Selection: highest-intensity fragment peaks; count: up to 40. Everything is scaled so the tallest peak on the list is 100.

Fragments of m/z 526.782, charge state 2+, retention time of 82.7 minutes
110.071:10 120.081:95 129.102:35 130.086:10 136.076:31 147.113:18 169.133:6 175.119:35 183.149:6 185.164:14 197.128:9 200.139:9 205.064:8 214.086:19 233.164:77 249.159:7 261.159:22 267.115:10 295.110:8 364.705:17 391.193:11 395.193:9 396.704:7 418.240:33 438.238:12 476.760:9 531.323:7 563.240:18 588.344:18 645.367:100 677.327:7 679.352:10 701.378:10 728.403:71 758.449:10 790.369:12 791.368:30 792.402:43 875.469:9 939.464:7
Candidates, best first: {"LFM[Oxidation]GGIGSVR": "99%"}
Chemical formula: C46H77N13O13S
Theoretical neutral mass: 1051.5485 Da
Precursor neutral mass: 1051.549 Da
Stretches of unproven order: G7-V9
Annotation: 120.08 immonium F, 175.12 y_1, 205.06 int(M[Oxidation]G), 233.16 a_2, 261.16 b_2, 267.12 int(FM[Oxidation]-CO), 295.11 int(FM[Oxidation]), 364.71 y_8-CH4SO++, 396.70 y_8++, 418.24 y_4, 531.32 y_5, 588.34 y_6, 645.37 y_7, 728.40 y_8-CH4SO, 792.40 y_8, 875.47 y_9-CH4SO, 939.46 y_9

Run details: Sample details: organism: microbial mat metagenome (Epsilon- and Gammaproteobacteria); material: filamentous microbial biofilm; setting: shallow-water marine gas vent, about 3 m depth; extract: total protein, Laemmli buffer and urea, in-gel trypsin digest; method: label-free nanoLC-MS/MS, C18, Q Exactive HF, data-dependent acquisition. Digested with trypsin.